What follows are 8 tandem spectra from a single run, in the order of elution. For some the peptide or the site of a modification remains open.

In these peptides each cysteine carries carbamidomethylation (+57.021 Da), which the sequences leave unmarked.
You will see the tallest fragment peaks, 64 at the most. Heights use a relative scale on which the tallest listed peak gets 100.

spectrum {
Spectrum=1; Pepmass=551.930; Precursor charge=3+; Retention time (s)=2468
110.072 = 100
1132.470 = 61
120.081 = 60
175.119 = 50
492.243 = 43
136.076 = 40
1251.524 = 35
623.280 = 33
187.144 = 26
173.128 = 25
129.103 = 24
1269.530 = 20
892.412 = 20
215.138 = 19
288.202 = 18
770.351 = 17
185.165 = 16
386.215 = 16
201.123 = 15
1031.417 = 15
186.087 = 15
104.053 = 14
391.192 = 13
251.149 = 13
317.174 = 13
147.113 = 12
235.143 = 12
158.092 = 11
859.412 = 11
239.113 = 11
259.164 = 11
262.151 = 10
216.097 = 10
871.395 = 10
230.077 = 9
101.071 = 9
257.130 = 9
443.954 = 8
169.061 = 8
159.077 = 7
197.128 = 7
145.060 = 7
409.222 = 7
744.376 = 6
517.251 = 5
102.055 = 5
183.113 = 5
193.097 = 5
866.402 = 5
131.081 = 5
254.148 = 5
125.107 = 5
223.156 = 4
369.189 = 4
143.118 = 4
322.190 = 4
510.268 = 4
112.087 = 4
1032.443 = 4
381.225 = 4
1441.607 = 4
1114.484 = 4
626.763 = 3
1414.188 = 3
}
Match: LSALHTCTFMTSER 0.99
Bonds covered: 10 of 13
Labelled peaks:
y1 +R: 175.119
y3 +SE: 391.192
y4 +T: 492.243
y5 +M: 623.280
y6 +F: 770.351
y7 +T: 871.395
y8 +C: 1031.417
y9 +T: 1132.470
y10 +H: 1269.530
b2 +LS: 201.123
y1-NH3: 158.092
y10-H2O: 1251.524
b2-H2O: 183.113
b3-H2O: 254.148
a2: 173.128
internal SA-CO: 131.081
internal SA: 159.077
internal LH-CO: 223.156
internal HT: 239.113
internal LH: 251.149
immonium E: 102.055
immonium M: 104.053
immonium H: 110.072
immonium R-NH3: 112.087
immonium F: 120.081

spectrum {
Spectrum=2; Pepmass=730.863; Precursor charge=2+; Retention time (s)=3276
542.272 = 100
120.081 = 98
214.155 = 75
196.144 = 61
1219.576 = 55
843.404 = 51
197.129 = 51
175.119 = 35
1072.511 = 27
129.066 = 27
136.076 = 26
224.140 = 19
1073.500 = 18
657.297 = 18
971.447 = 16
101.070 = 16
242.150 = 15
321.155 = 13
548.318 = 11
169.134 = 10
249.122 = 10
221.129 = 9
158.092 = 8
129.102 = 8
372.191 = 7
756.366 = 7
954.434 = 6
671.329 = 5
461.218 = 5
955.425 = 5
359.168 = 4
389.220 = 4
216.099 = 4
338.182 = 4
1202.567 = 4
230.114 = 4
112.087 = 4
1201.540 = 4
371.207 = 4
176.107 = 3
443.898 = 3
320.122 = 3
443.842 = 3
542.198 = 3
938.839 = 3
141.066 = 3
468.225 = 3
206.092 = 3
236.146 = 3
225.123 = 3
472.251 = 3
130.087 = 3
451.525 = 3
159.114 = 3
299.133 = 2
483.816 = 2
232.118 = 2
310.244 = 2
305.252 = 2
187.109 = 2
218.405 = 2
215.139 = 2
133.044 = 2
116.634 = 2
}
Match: QIFTQSVDGFYR 0.99
Bonds covered: 9 of 11
Labelled peaks:
y1 +R: 175.119
y2 +Y: 338.182
y4 +GF: 542.272
y5 +D: 657.297
y6 +V: 756.366
y7 +S: 843.404
y8 +Q: 971.447
y9 +T: 1072.511
y10 +F: 1219.576
b2 +QI: 242.150
b3 +F: 389.220
y1-NH3: 158.092
y2-NH3: 321.155
y3-NH3: 468.225
y8-NH3: 954.434
y10-NH3: 1202.567
b2-H2O: 224.140
b2-NH3: 225.123
b3-H2O: 371.207
b3-NH3: 372.191
b4-H2O: 472.251
a1: 101.070
a2: 214.155
internal SV-CO: 159.114
internal SV: 187.109
internal QS: 216.099
internal FT-CO: 221.129
internal TQ: 230.114
internal FT: 249.122
internal DGF: 320.122
immonium R-NH3: 112.087
immonium F: 120.081
immonium Y: 136.076

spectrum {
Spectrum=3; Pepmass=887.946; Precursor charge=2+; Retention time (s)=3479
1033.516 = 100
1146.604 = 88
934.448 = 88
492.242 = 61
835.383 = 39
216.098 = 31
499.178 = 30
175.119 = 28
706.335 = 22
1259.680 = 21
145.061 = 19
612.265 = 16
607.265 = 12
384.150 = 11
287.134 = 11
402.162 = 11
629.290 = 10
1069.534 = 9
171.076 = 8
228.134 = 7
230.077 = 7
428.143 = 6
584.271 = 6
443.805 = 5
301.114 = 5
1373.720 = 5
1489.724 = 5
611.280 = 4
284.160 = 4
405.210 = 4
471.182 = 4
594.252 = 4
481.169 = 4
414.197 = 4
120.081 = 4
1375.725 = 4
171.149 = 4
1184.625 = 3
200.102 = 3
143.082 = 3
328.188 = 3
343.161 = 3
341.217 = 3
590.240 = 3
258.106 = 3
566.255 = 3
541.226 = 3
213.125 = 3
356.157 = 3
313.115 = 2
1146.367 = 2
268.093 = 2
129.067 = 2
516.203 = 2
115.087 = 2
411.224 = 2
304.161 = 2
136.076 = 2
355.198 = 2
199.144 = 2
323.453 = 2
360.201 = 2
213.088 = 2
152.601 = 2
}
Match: SGAADNLLVVEVDSTER 0.99
Bonds covered: 15 of 16
From protein: Beta-galactosidase (lacZ, A0A0B7GXG2)
Labelled peaks:
y1 +R: 175.119
y2 +E: 304.161
y3 +T: 405.210
y4 +S: 492.242
y5 +D: 607.265
y6 +V: 706.335
y7 +E: 835.383
y8 +V: 934.448
y9 +V: 1033.516
y10 +L: 1146.604
y11 +L: 1259.680
y12 +N: 1373.720
b2 +SG: 145.061
b3 +A: 216.098
b4 +A: 287.134
b5 +D: 402.162
b6 +N: 516.203
b7 +L: 629.290
y5-NH3: 590.240
b5-H2O: 384.150
b6-NH3: 499.178
b7-H2O: 611.280
b7-NH3: 612.265
internal AA-CO: 115.087
internal GA: 129.067
internal AA: 143.082
internal VV-CO: 171.149
internal VV: 199.144
internal GAA: 200.102
internal NL: 228.134
internal DN: 230.077
internal ADN: 301.114
internal VVE: 328.188
internal NLL: 341.217
internal DNL: 343.161
internal ADNL: 414.197

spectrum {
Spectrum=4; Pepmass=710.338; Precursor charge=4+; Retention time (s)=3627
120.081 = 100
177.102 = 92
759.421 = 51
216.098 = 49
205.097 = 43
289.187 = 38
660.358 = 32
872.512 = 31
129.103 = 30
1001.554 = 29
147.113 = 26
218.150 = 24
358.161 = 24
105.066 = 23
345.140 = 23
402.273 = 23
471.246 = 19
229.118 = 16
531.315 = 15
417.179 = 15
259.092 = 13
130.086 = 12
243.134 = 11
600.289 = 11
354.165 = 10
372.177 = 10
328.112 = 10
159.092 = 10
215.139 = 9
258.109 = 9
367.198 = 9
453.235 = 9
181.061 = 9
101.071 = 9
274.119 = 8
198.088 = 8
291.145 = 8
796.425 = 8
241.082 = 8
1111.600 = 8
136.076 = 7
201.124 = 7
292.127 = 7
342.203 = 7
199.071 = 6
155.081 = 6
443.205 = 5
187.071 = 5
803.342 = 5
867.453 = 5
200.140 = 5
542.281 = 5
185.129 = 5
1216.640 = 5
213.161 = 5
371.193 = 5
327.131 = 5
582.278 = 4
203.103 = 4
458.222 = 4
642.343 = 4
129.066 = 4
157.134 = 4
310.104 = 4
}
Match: ADDWDKSGYKFEPGFDIAGGTTLGYK 0.60
Labelled peaks:
y1 +K: 147.113
y3 +GY: 367.198
y8: 796.425
y9 +A: 867.453
b2 +AD: 187.071
y1-H2O: 129.103
y1-NH3: 130.086
immonium F: 120.081
immonium Y: 136.076
immonium W: 159.092
Likely interfering peptide: GFSQEIVEEIAAK (2+), giving b2 205.097, y2 218.150, y3 289.187, b3 292.127, y4 402.273, y5 531.315, y6 660.358, y7 759.421, y8 872.512, y9 1001.554, y11 1216.640

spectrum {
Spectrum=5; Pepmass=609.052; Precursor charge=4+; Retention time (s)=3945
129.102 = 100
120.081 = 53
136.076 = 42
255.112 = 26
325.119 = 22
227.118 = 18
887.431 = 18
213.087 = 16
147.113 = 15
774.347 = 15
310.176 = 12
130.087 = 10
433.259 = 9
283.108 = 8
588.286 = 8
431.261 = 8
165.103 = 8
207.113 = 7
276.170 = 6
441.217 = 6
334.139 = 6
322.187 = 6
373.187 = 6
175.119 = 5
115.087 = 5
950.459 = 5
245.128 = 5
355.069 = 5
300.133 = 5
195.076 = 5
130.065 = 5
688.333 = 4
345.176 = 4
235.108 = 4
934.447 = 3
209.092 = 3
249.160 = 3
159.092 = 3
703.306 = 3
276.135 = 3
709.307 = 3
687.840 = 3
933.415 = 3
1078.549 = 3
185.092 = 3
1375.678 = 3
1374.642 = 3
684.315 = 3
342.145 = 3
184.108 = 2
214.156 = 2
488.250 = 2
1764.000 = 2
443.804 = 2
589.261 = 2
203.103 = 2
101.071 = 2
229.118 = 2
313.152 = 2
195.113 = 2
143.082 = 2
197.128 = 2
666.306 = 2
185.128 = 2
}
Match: NPFQLDSKEPDFKLADFMYK 0.90
Bonds covered: 8 of 19
Labelled peaks:
y1 +K: 147.113
y2 +Y: 310.176
y3 +M: 441.217
y4 +F: 588.286
y5 +D: 703.306
y6 +A: 774.347
y7 +L: 887.431
y11(2+): 687.840
y1-H2O: 129.102
y1-NH3: 130.087
b2-NH3: 195.076
b3-NH3: 342.145
a2: 184.108
internal ADF: 334.139
internal SKE: 345.176
internal PFQ: 373.187
internal PDFK: 488.250
internal PFQLDS: 688.333
immonium Q: 101.071
immonium F: 120.081
immonium Y: 136.076

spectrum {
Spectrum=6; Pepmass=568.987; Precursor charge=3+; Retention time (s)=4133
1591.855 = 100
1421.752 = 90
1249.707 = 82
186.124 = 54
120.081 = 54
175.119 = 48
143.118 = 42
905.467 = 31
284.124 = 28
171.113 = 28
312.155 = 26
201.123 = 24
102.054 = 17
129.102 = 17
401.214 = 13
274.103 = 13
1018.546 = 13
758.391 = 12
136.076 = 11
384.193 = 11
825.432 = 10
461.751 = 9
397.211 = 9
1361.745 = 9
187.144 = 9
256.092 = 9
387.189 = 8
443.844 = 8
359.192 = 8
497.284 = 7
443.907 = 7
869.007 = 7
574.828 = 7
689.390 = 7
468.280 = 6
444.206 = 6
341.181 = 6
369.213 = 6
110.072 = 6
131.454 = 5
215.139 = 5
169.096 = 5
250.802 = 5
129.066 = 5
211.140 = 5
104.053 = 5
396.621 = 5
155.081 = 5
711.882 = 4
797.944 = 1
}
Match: IGLGDTIIFFARPER 0.99
Bonds covered: 8 of 14
From protein: Uncharacterized protein (TPHV1_30160, A0A0B7GZ68)
Labelled peaks:
y1 +R: 175.119
y3 +PE: 401.214
y7(2+): 461.751
y9(2+) +II: 574.828
y10 +T: 1249.707
y12 +GD: 1421.752
y14 +GL: 1591.855
b2 +IG: 171.113
y6-NH3: 758.391
y7-NH3: 905.467
y8-NH3: 1018.546
a2: 143.118
internal TI-CO: 187.144
internal TI: 215.139
internal GDT-H2O: 256.092
internal GDT: 274.103
internal LGDT: 387.189
immonium E: 102.054
immonium F: 120.081

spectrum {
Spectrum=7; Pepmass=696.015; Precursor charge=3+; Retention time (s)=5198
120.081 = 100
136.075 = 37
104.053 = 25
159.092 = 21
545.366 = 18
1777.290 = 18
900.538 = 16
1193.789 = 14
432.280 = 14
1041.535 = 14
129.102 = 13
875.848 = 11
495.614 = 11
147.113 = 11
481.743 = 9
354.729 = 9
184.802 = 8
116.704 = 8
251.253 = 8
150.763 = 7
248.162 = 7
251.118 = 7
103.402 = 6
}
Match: WDESLYNMFGANLLAITK 0.85
Bonds covered: 5 of 17
Labelled peaks:
y1 +K: 147.113
y2 +T: 248.162
y4 +AI: 432.280
y5 +L: 545.366
y9: 900.538
y1-H2O: 129.102
immonium M: 104.053
immonium F: 120.081
immonium Y: 136.075
immonium W: 159.092

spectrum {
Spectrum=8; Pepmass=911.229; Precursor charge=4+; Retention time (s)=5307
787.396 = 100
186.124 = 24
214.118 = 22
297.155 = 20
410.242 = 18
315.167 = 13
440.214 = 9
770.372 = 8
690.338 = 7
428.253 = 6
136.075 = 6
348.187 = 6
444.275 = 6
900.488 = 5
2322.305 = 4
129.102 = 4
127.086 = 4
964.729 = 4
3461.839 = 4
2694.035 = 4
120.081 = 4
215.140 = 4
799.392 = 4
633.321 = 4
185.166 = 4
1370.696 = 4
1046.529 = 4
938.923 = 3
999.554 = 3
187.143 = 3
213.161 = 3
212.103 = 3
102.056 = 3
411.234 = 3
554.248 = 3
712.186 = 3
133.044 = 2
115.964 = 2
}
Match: NVTIICDTELNEVLEKTDETLLVVLPGGLDNSK 0.90
Bonds covered: 9 of 32
Labelled peaks:
y3 +NSK: 348.187
y6 +GLD: 633.321
y7 +G: 690.338
y8 +P: 787.396
y9 +L: 900.488
y10 +V: 999.554
b2 +NV: 214.118
b3 +T: 315.167
b4 +I: 428.253
y1-H2O: 129.102
y8-NH3: 770.372
b3-H2O: 297.155
b4-H2O: 410.242
a2: 186.124
internal VL-CO: 185.166
internal TI-CO: 187.143
internal PGG: 212.103
internal VL: 213.161
internal TI: 215.140
internal PGGLD: 440.214
immonium E: 102.056
immonium C(cam): 133.044

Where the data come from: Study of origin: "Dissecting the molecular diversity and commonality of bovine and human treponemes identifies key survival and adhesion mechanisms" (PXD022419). Conditions of this sample: material: cell pellet. Protein cleavage by trypsin. Acquisition instrument: Q Exactive.